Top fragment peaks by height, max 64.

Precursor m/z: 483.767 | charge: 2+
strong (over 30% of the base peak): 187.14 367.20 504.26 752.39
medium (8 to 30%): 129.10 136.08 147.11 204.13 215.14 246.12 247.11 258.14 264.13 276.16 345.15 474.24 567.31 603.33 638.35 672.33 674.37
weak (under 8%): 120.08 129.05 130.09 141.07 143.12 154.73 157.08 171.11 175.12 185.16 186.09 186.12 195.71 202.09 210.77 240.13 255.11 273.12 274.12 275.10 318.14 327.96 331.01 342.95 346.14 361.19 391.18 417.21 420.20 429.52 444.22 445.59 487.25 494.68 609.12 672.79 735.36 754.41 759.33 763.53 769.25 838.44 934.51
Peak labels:
147.11: y1 +K
204.13: y2 +G
367.20: y3 +Y
567.31: y5 +SI
638.35: y6 +A
752.39: y7 +N
215.14: b2 +TL
487.25: b5 +NAS
129.10: y1-18
130.09: y1-17
186.12: y2-18
735.36: y7-17
187.14: a2
186.09: int NA
255.11: int NAS-18
273.12: int NAS
136.08: imm(Y)
Interpretation: TLNASIYGK (confidence 0.99)
Modifications: none; Formula: C43H71N11O14; Monoisotopic mass: 965.5182 Da; Explained intensity: 50%; Backbone bonds with an ion: 7 of 8; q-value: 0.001; Neutral mass: 965.519 Da; Order not shown by the fragments: T1-L2

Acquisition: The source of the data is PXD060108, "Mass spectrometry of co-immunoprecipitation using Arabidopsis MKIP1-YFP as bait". The sample analysed here came from Arabidopsis thaliana. Conditions of this sample: strain: Col-0; extract: anti-YFP co-immunoprecipitate. The peptides come from proteins digested with trypsin. Instrument | Q Exactive. Note that fragments of known charge are reported as if singly charged.